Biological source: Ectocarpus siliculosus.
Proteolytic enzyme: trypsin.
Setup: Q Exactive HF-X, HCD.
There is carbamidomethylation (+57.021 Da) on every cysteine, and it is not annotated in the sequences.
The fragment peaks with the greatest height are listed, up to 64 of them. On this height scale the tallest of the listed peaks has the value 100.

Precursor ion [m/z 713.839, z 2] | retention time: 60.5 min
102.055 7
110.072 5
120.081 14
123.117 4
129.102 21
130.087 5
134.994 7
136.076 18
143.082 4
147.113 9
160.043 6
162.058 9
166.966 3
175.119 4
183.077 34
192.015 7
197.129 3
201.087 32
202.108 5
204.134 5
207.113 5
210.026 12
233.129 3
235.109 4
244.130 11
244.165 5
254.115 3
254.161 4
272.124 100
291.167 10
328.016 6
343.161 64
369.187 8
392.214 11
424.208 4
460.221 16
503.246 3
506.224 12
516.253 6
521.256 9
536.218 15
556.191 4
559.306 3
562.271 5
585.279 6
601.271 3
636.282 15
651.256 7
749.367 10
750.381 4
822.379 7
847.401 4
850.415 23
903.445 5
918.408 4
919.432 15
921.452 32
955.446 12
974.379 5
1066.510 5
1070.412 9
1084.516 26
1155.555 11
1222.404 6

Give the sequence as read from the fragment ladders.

The precursor ion (m/z 713.839, charge 2+) has a neutral mass of 1425.663 Da.

y fragments, read from the C-terminus, starting with one water and one proton (19.018):
y1 147.113: +128.095 = K
y2 204.134: +57.021 = G
y3 291.167: +87.033 = S
y4 392.214: +101.047 = T
y5 521.256: +129.042 = E
y6 636.282: +115.026 = D
y7 749.367: +113.085 = L/I
y8 850.415: +101.048 = T
y9 921.452: +71.037 = A
y10 1084.516: +163.064 = Y
y11 1155.555: +71.039 = A
From the last y ion to the whole peptide (MH+): 271.12 = tentatively D + R, order unknown

b series, read from the N-terminus, beginning at a proton (1.007):
b2 201.087: +200.080 = tentatively A + E, order unknown
b3 272.124: +71.037 = A
b4 343.161: +71.037 = A
b5 506.224: +163.063 = Y

From these steps alone: (200.080 Da)AAYATLDETSGK. L is written for L/I.

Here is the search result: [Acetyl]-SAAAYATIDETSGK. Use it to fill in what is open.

[Acetyl]-SA accounts for the 200.080 gap (calc. 200.080).
Calculated mass 1425.662 Da; observed 1425.663 Da.

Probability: 99%
Peaks accounted for: [(272.124, "b3"), (343.161, "b4"), (183.077, "b2-H2O"), (201.087, "b2"), (921.452, "y9"), (1084.516, "y10"), (850.415, "y8"), (129.102, "y1-H2O"), (136.076, "immonium Y"), (636.282, "y6"), (506.224, "b5"), (1155.555, "y11"), (392.214, "y4"), (244.130, "a3"), (749.367, "y7"), (291.167, "y3"), (521.256, "y5"), (147.113, "y1"), (102.055, "a1"), (903.445, "y9-H2O"), (1066.510, "y10-H2O"), (204.134, "y2"), (130.087, "y1-NH3"), (207.113, "int(AY-CO)"), (143.082, "int(AA)"), (235.109, "int(AY)"), (254.115, "b3-H2O"), (503.246, "y5-H2O")]